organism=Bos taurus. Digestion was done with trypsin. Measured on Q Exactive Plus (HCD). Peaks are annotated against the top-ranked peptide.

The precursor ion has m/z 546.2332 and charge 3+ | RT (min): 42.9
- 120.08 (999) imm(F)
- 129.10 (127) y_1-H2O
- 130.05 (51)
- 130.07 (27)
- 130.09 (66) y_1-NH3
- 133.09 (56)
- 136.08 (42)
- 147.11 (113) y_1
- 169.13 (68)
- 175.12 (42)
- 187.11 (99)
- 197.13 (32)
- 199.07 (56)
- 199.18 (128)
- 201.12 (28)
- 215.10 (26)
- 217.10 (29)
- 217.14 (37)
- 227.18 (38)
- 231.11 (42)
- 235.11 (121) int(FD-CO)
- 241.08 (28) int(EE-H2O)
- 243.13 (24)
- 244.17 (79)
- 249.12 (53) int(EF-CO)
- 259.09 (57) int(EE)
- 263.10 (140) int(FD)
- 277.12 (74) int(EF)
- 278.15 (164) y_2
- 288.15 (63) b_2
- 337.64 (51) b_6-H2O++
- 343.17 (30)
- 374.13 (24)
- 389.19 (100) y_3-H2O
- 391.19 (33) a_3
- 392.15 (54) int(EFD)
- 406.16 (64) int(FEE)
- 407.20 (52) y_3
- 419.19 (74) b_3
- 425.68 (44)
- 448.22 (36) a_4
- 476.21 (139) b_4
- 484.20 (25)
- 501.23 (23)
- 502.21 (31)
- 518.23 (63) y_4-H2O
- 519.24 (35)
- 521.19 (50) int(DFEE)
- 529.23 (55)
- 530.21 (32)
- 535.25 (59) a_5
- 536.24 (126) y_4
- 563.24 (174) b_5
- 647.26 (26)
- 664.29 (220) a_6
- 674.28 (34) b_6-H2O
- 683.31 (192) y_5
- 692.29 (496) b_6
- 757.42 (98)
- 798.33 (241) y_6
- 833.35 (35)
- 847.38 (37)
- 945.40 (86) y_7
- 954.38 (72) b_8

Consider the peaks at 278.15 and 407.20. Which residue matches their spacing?
The spacing comes out at 129.05. That corresponds to glutamate (E), residue mass 129.04.

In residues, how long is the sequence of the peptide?
It has 13 residues.

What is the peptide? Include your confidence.
RMMGSEFDFEEMK
P(correct): 99%